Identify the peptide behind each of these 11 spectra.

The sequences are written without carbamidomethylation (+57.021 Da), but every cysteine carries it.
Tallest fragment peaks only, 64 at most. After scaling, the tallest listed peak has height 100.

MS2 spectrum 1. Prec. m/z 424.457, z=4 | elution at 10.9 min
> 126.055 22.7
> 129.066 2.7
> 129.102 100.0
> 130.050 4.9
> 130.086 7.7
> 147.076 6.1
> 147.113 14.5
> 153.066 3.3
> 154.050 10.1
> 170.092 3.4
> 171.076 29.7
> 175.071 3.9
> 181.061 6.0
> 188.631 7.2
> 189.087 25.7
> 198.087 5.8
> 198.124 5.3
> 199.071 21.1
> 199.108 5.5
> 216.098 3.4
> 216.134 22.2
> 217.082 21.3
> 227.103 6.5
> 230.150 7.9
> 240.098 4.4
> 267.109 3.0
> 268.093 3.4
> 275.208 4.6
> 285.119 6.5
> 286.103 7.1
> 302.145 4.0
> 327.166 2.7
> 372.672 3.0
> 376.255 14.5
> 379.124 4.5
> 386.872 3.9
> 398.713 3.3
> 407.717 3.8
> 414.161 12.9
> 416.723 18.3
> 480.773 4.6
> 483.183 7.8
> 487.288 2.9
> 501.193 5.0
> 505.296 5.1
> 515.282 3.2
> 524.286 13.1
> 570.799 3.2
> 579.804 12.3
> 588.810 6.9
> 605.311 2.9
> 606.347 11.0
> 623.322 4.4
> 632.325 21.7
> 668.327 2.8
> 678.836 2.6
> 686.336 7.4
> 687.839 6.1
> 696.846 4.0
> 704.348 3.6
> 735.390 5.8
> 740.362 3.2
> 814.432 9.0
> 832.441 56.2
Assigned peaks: y1 +K (147.113) | y2 +K (275.208) | y3 +T (376.255) | y3^2+ (188.631) | y4 +E (505.296) | y5 +T (606.347) | y6 +E (735.390) | y7 +P (832.441) | y7^2+ (416.723) | y8^2+ +K (480.773) | y9^2+ +S (524.286) | y10^2+ +E (588.810) | y11^2+ +S (632.325) | y12^2+ +E (696.846) | y13^2+ +S (740.362) | b2 +QS (216.098) | y1-H2O (129.102) | y1-NH3 (130.086) | y4-H2O (487.288) | y7-H2O (814.432) | y7-H2O^2+ (407.717) | y9-H2O^2+ (515.282) | y10-H2O^2+ (579.804) | y11-H2O^2+ (623.322) | y12-H2O^2+ (687.839) | b2-H2O (198.087) | b2-NH3 (199.071) | b3-H2O (285.119) | b3-NH3 (286.103) | b4-H2O (414.161) | b5-H2O (501.193) | SS-CO internal (147.076) | SS internal (175.071) | SE-CO internal (189.087) | SK-H2O internal (198.124) | PE-CO internal (199.108) | SK internal (216.134) | SE internal (217.082) | PE internal (227.103) | TK internal (230.150) | PETETK internal (686.336)
Assignment: QSSESESKPETETKK
Conf.: 99%
Calculated monoisotopic mass: 1693.8006 Da; Taxon: Trichoplusia ni; Observed mass: 1693.799 Da; Residues whose order the peaks leave open: Q1-S2

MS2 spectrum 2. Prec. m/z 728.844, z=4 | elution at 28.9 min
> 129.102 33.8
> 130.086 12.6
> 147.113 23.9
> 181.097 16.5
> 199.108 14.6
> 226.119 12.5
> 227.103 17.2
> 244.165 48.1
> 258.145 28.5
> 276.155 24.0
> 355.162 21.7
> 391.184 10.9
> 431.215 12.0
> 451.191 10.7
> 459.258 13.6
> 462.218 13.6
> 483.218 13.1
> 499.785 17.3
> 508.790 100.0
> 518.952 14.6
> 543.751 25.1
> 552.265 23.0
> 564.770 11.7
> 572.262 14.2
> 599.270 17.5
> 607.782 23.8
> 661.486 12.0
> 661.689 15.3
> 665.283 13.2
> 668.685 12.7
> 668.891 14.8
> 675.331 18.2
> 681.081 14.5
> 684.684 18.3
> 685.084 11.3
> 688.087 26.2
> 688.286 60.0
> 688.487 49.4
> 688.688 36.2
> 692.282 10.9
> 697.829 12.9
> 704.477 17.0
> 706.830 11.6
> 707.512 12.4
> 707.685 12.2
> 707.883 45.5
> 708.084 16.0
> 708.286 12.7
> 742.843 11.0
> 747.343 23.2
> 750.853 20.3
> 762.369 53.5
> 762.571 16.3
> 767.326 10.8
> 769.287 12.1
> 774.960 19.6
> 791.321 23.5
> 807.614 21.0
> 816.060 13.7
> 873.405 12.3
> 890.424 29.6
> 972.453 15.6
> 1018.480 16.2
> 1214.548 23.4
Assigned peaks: y1 +K (147.113) | y2 +P (244.165) | y4 +SQ (459.258) | y6 +SE (675.331) | y7 +S (762.369) | y8 +Q (890.424) | y9 +Q (1018.480) | y13^2+ (750.853) | b7 (747.343) | b9 +PQ (972.453) | b10^2+ +N (543.751) | b11 +Q (1214.548) | b11^2+ (607.782) | b13^2+ +PT (706.830) | y1-H2O (129.102) | y1-NH3 (130.086) | y8-NH3 (873.405) | y10-H2O^2+ (564.770) | b11-NH3^2+ (599.270) | b13-H2O^2+ (697.829) | PEQ internal (355.162) | PHTD internal (451.191) | PEQQ internal (483.218)
Assignment: APQPHTDPQNQPTPEQQQQSSESQPK
Conf.: 90%
Calculated monoisotopic mass: 2911.3333 Da; Taxon: Trichoplusia ni; Observed mass: 2911.347 Da; Residues whose order the peaks leave open: A1-D7, P8-Q9, P12-T13, P14-Q17, S21-E22, S23-Q24

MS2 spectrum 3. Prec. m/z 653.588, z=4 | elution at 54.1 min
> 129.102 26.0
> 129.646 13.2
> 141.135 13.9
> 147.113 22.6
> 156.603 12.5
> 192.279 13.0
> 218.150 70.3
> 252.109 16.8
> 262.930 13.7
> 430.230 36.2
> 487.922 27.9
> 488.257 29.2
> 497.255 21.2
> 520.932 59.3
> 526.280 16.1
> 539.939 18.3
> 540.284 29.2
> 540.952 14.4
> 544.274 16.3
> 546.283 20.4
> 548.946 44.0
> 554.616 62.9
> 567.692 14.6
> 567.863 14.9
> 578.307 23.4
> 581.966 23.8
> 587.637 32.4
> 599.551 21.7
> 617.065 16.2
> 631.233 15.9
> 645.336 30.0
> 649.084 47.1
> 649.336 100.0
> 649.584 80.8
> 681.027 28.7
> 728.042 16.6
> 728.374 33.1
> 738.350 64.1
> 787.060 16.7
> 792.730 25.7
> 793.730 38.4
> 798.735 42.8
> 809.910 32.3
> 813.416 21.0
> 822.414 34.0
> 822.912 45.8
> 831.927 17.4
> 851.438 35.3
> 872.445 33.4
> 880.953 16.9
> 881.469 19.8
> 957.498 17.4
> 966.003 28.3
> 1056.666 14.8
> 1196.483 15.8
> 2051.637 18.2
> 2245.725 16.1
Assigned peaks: y1 +K (147.113) | y2 +A (218.150) | y4 +PD (430.230) | y5 +N (544.274) | y7 +GH (738.350) | y8 +I (851.438) | y10^2+ +TV (526.280) | b14^3+ (497.255) | b15^3+ +A (520.932) | b16^3+ +T (554.616) | b17^2+ +V (880.953) | b17^3+ (587.637) | b19^2+ +IG (966.003) | b21^3+ +HN (728.042) | b23^3+ +PD (798.735) | b24^3+ +A (822.414) | y1-H2O (129.102) | b16-NH3^2+ (822.912) | b17-NH3^2+ (872.445) | b19-NH3^2+ (957.498) | parent-H2O^4+ (649.084) | parent-NH3^4+ (649.336) | HN internal (252.109) | parent-NH3^4+ isotope (649.584) | b21^3+ isotope (728.374)
Assignment: MGDRGRLARASGNFATVIGHNPDAK
Conf.: 90%
Calculated monoisotopic mass: 2610.3197 Da; Taxon: Trichoplusia ni; Observed mass: 2610.323 Da; Residues whose order the peaks leave open: M1-F14, P22-D23

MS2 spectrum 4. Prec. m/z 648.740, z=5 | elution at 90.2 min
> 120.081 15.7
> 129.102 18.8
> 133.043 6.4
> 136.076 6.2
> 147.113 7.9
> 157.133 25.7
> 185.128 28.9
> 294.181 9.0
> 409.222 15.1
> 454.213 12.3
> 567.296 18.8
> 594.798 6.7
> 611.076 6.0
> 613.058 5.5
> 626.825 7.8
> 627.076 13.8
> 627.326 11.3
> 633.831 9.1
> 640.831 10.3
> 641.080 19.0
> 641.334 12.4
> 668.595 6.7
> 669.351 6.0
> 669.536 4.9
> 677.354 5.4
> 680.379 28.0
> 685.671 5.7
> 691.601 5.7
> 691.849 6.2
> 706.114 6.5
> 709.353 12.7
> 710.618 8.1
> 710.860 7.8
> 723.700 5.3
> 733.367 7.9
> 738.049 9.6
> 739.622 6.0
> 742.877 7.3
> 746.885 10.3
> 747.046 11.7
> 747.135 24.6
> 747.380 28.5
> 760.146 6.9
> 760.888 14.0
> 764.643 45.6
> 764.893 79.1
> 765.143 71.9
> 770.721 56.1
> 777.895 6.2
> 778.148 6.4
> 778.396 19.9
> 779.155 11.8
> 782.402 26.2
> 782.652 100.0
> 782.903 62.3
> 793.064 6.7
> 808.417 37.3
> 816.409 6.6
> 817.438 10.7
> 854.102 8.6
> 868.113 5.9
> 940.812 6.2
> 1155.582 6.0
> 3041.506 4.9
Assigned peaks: y1 +K (147.113) | y2 +F (294.181) | y3 +C (454.213) | y4 +L (567.296) | y5 +L (680.379) | y6 +H (817.438) | y6^2+ (409.222) | b2 +LA (185.128) | b20^3+ (685.671) | b21^3+ +A (709.353) | b22^3+ +L (747.046) | b23^2+ +A (1155.582) | b23^3+ (770.721) | b24^3+ +I (808.417) | b25^3+ +H (854.102) | y1-H2O (129.102) | a2 (157.133) | Imm-F (120.081) | Imm-C(cam) (133.043) | b22^3+ isotope (747.380)
Assignment: LAAFMSAARGGDRDAAREHAALAIHLLCFK
Conf.: 90%
Calculated monoisotopic mass: 3238.6604 Da; Taxon: Trichoplusia ni; Observed mass: 3238.664 Da; Residues whose order the peaks leave open: L1-A2, A3-A20

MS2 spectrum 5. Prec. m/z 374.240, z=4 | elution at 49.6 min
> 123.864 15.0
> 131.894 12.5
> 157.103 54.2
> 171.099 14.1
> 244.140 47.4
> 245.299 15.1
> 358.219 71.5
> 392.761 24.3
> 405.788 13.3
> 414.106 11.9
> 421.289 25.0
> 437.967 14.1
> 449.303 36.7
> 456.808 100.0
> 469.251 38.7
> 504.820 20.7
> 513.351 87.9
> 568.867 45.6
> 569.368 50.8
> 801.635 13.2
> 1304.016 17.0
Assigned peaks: y7^2+ (421.289) | y8^2+ +A (456.808) | y9^2+ +L (513.351) | b2 +RS (244.140) | b3^2+ +P (171.099) | b4 +Q (469.251) | y10-NH3^2+ (568.867) | y10-NH3^2+ isotope (569.368)
Assignment: RSPQLAVRLLRGK
Conf.: 90%
Calculated monoisotopic mass: 1492.9314 Da; Taxon: Trichoplusia ni; Observed mass: 1492.931 Da; Residues whose order the peaks leave open: R1-S2, V7-K13

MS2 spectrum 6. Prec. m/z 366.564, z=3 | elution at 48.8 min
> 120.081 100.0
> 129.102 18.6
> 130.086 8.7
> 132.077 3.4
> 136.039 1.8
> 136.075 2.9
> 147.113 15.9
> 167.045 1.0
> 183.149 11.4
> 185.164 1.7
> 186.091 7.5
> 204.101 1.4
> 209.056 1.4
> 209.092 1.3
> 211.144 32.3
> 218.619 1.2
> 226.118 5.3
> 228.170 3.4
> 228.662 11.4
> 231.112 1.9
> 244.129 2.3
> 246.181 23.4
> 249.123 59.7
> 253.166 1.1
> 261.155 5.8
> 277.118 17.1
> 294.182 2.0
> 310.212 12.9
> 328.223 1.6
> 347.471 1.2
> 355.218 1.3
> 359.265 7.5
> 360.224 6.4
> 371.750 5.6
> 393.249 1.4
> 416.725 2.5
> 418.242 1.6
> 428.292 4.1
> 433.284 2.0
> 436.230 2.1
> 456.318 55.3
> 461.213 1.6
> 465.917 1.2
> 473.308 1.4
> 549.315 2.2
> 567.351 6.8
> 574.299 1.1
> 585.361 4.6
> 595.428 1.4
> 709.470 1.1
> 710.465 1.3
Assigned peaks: y1 +K (147.113) | y2 +N (261.155) | y3 +V (360.224) | y4 +L (473.308) | y6^2+ +RL (371.750) | y7^2+ +I (428.292) | y1-H2O (129.102) | y1-NH3 (130.086) | y2-NH3 (244.129)
Assignment: NQIRLLVNK
Conf.: 90%
Calculated monoisotopic mass: 1096.6717 Da; Taxon: Trichoplusia ni; Observed mass: 1096.670 Da; Residues whose order the peaks leave open: N1-Q2, R4-L5

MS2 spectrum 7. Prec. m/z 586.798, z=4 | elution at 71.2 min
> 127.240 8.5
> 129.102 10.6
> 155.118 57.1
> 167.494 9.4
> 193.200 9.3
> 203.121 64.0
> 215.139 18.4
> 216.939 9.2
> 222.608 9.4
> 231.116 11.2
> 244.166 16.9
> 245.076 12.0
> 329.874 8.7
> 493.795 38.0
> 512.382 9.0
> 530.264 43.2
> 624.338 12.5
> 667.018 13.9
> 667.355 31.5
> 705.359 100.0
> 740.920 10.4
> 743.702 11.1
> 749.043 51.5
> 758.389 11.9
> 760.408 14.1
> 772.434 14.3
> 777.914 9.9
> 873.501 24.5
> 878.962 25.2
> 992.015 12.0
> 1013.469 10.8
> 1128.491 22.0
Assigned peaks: y2 +PK (244.166) | y6 (760.408) | y7 +L (873.501) | y8^2+ +I (493.795) | y15^2+ (878.962) | y17^3+ +EL (667.018) | y18^3+ +D (705.359) | y19^3+ +M (749.043) | b2 +VM (231.116) | y1-H2O (129.102) | y13-NH3^2+ (777.914) | a2 (203.121) | DE internal (245.076) | y17^3+ isotope (667.355)
Assignment: VMDELNAREANDILVRTCPK
Conf.: 90%
Calculated monoisotopic mass: 2343.1675 Da; Taxon: Trichoplusia ni; Observed mass: 2343.163 Da; Residues whose order the peaks leave open: E4-L5, N6-D12, V15-C18, P19-K20

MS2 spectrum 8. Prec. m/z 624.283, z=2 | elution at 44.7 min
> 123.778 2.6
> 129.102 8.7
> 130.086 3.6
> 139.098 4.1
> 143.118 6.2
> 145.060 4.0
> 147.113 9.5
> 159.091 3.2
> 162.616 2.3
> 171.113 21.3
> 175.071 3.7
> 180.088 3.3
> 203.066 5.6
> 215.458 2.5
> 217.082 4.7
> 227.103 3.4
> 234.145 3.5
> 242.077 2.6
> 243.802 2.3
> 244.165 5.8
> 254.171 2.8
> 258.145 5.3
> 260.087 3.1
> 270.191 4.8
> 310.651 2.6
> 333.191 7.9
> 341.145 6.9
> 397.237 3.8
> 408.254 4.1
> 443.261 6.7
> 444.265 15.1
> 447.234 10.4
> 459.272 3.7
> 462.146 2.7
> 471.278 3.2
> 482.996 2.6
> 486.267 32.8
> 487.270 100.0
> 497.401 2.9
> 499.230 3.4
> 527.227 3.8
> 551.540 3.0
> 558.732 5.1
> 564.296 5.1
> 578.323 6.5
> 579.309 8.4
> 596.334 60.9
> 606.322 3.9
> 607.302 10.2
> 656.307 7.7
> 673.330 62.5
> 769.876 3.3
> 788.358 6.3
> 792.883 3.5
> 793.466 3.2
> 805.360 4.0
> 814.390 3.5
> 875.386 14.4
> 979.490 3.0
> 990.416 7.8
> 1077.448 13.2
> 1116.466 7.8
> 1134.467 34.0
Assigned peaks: y1 +K (147.113) | y2 +W (333.191) | y3 +N (447.234) | y5 +PE (673.330) | y6 +D (788.358) | y7 +S (875.386) | y8 +D (990.416) | y9 +S (1077.448) | y10 +G (1134.467) | b2 +IG (171.113) | b3 +S (258.145) | y1-H2O (129.102) | y1-NH3 (130.086) | y5-NH3 (656.307) | y10-H2O (1116.466) | y10-H2O^2+ (558.732) | a2 (143.118) | GSD-H2O internal (242.077) | GSD internal (260.087) | PEN internal (341.145) | PENW internal (527.227) | Imm-W (159.091)
Assignment: IGSDSDPENWK
Conf.: 99%
Calculated monoisotopic mass: 1246.5466 Da; Taxon: Trichoplusia ni; Observed mass: 1246.551 Da; Residues whose order the peaks leave open: P7-E8

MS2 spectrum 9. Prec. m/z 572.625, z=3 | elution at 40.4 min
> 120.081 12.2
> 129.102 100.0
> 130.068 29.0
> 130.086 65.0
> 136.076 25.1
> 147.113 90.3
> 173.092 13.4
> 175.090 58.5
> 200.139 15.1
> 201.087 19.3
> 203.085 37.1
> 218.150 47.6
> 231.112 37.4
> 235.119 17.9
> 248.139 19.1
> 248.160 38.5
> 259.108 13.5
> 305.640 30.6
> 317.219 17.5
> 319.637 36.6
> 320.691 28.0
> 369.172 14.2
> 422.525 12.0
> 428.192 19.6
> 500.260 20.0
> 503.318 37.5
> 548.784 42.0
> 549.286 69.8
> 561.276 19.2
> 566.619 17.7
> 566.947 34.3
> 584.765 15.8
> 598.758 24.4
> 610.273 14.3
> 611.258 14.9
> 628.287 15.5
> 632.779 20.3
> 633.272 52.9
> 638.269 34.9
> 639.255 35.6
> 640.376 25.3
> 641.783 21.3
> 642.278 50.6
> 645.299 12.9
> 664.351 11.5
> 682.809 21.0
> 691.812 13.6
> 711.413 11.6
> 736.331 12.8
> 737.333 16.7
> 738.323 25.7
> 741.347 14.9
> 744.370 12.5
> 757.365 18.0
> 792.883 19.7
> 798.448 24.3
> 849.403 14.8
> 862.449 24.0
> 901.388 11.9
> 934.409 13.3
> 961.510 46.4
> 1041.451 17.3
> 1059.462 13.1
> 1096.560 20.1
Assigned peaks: y1 +K (147.113) | y2 +A (218.150) | y3 +V (317.219) | y5 +SV (503.318) | y6 +H (640.376) | y6^2+ (320.691) | y7 +A (711.413) | y8 +S (798.448) | y9 +Y (961.510) | y1-H2O (129.102) | y1-NH3 (130.086) | y2-H2O (200.139) | b2-NH3 (259.108) | b5-H2O (638.269) | b5-NH3 (639.255) | b5-H2O^2+ (319.637) | b6-H2O (737.333) | b6-NH3 (738.323) | b6-H2O^2+ (369.172) | b7-NH3 (901.388) | b10-NH3^2+ (598.758) | b11-H2O^2+ (641.783) | b11-NH3^2+ (642.278) | b12-NH3^2+ (691.812) | b13-NH3^2+ (741.347) | a2 (248.139) | parent-H2O^3+ (566.619) | parent-NH3^3+ (566.947) | Imm-F (120.081) | Imm-Y (136.076)
Assignment: QFENHVYSAHSVVAK
Conf.: 90%
Calculated monoisotopic mass: 1714.8427 Da; Observed mass: 1714.853 Da; Residues whose order the peaks leave open: Q1-V6, S11-V12

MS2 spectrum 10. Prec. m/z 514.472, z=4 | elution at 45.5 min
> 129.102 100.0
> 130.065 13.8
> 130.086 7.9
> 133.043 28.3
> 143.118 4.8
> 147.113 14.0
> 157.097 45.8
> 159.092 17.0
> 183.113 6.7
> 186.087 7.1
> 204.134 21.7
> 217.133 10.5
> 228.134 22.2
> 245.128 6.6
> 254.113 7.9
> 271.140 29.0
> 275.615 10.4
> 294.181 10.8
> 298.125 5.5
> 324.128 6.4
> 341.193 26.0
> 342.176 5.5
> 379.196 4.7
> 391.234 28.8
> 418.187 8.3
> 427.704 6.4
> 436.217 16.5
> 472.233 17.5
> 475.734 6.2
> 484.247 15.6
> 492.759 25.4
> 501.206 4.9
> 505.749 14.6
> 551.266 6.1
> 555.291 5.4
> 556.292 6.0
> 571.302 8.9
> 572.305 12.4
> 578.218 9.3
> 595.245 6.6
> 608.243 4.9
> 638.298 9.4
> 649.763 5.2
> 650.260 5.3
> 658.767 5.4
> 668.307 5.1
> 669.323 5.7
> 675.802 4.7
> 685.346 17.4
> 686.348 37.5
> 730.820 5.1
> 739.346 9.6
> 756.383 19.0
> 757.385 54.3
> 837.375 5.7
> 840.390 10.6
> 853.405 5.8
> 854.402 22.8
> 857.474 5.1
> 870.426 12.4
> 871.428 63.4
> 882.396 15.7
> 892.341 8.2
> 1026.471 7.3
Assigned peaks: y1 +K (147.113) | y2 +F (294.181) | y3 +P (391.234) | y4 +C (551.266) | y5 +S (638.298) | y6 +T (739.346) | y7 +T (840.390) | y8 +W (1026.471) | b3 +CRT (418.187) | b4 +C (578.218) | b7 +QGE (892.341) | b9^2+ +HW (608.243) | b10^2+ +T (658.767) | y1-H2O (129.102) | y1-NH3 (130.086) | y12-NH3^2+ (730.820) | b10-H2O^2+ (649.763) | b10-NH3^2+ (650.260) | a1 (133.043) | GEH internal (324.128) | Imm-W (159.092)
Assignment: CRTCQGEHWTTSCPFK
Conf.: 99%
Calculated monoisotopic mass: 2053.8557 Da; Taxon: Trichoplusia ni; Observed mass: 2053.859 Da; Residues whose order the peaks leave open: C1-T3, Q5-E7

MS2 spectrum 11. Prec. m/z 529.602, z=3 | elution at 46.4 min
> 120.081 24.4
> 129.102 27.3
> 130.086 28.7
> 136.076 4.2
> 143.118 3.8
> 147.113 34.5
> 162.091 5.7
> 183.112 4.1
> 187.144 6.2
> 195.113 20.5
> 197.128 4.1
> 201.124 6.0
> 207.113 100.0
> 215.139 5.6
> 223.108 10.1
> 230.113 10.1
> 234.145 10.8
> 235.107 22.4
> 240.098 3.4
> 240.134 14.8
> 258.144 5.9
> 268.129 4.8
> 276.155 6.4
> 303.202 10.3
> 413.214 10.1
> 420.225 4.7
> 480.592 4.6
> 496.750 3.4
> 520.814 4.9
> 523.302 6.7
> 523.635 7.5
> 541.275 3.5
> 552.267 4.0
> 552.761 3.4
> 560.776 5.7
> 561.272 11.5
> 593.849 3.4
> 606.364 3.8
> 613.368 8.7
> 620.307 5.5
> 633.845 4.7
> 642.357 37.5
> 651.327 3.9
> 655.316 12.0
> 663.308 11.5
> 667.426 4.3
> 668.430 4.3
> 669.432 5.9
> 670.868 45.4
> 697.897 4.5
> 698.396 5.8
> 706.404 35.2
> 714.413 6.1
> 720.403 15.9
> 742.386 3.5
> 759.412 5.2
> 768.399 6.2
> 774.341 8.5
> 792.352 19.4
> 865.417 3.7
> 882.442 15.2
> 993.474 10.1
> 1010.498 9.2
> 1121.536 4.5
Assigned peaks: y1 +K (147.113) | y2 +E (276.155) | y3 +H (413.214) | y3^2+ (207.113) | y4 +Q (541.275) | y5 +N (655.316) | y6 +L (768.399) | y7 +N (882.442) | y8 +Q (1010.498) | y10^2+ +TQ (620.307) | b2 +SF (235.107) | y1-H2O (129.102) | y1-NH3 (130.086) | y2-H2O (258.144) | y7-NH3 (865.417) | y8-NH3 (993.474) | y8-H2O^2+ (496.750) | y9-NH3 (1121.536) | y9-H2O^2+ (560.776) | y9-NH3^2+ (561.272) | LT-CO internal (187.144) | LT-H2O internal (197.128) | LT internal (215.139) | TQ internal (230.113) | Imm-F (120.081)
Assignment: SFLTQQNLNQHEK
Conf.: 99%
Calculated monoisotopic mass: 1585.7849 Da; Taxon: Trichoplusia ni; Observed mass: 1585.784 Da; Residues whose order the peaks leave open: S1-F2, T4-Q5

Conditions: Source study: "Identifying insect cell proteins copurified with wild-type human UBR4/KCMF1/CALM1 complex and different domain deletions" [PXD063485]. Species of origin: Trichoplusia ni. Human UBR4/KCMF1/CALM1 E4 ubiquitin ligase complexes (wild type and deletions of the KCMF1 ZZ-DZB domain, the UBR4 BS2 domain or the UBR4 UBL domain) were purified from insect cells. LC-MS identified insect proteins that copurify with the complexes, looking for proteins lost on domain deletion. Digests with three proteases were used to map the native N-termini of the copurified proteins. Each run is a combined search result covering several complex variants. The sample: strain: High Five cells; material: purified recombinant human UBR4/KCMF1/CALM1 complex with copurified insect proteins; extract: HisTrap affinity and size-exclusion purification. The digest was prepared with trypsin. The measurements used Orbitrap Exploris 480 as the mass spectrometer and HCD for fragmentation.